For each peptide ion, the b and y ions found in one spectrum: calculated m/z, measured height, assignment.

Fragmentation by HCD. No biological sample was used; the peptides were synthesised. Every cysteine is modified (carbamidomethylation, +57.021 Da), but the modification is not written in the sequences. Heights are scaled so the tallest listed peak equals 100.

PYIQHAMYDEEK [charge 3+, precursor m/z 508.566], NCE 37
147.113; 100% y1
261.123; 72% b2
276.155; 54% y2
320.166; 55% b5^2
355.685; 41% b6^2
374.207; 24% b3
405.198; 35% y3
502.266; 44% b4
511.716; 29% y8^2
520.225; 33% y4
639.325; 8% b5
683.288; 46% y5
710.362; 26% b6
814.329; 47% y6
885.366; 70% y7
1022.425; 59% y8

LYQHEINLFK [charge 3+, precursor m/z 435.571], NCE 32
147.113; 66% y1
261.158; 4% y4^2
277.155; 9% b2
294.181; 66% y2
336.161; 6% b5^2
407.265; 13% y3
449.725; 4% b7^2
450.751; 94% y7^2
506.267; 100% b8^2
514.780; 15% y8^2
521.308; 32% y4
596.311; 64% y9^2
634.392; 36% y5
671.315; 21% b5
763.435; 55% y6
898.442; 30% b7
900.494; 87% y7
1011.526; 9% b8

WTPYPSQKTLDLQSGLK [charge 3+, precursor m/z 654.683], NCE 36
147.113; 13% y1
260.197; 6% y2
288.134; 18% b2
317.218; 9% y3
404.250; 27% y4
532.309; 10% y5
551.827; 5% y10^2
615.856; 2% y11^2
645.393; 30% y6
659.372; 18% y12^2
707.899; 100% y13^2
760.420; 31% y7
789.430; 21% y14^2
837.957; 11% y15^2
873.504; 27% y8
974.552; 56% y9
1102.647; 23% y10
1230.705; 2% y11
1317.737; 8% y12
1414.790; 18% y13

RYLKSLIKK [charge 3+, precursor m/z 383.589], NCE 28
147.113; 34% y1
251.192; 5% y4^2
275.208; 36% y2
281.179; 5% b4^2
294.708; 24% y5^2
320.172; 41% b2
324.695; 30% b5^2
358.755; 2% y6^2
381.237; 15% b6^2
388.292; 41% y3
433.256; 100% b3
437.779; 4% b7^2
501.376; 23% y4
501.827; 19% b8^2
561.351; 66% b4
588.408; 59% y5
648.383; 7% b5
716.503; 4% y6
761.467; 12% b6
874.551; 13% b7

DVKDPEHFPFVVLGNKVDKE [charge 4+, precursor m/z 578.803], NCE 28
148.060; 12% y1
215.103; 12% b2
276.155; 8% y2
411.193; 54% b7^2
448.922; 21% y12^3
451.751; 8% y8^2
458.225; 33% b4
484.727; 46% b8^2
490.251; 4% y4
497.945; 8% y13^3
543.631; 12% y14^3
550.819; 8% y10^2
606.788; 8% b10^2
618.996; 50% y16^3
624.353; 8% y11^2
656.322; 25% b11^2
657.339; 17% y17^3
672.880; 100% y12^2
684.320; 12% b6
700.037; 46% y18^3
705.856; 21% b12^2
746.414; 17% y13^2
789.410; 21% y7
821.379; 8% b7
902.494; 8% y8
968.447; 4% b8

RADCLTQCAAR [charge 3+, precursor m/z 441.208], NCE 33
175.119; 25% y1
228.146; 2% b2
239.116; 3% y4^2
246.156; 12% y2
252.105; 4% b4^2
317.193; 25% y3
343.172; 45% b3
353.669; 1% y6^2
359.171; 28% b6^2
477.224; 62% y4
503.203; 100% b4
605.282; 58% y5
616.287; 30% b5
706.330; 29% y6
717.335; 8% b6
845.393; 3% b7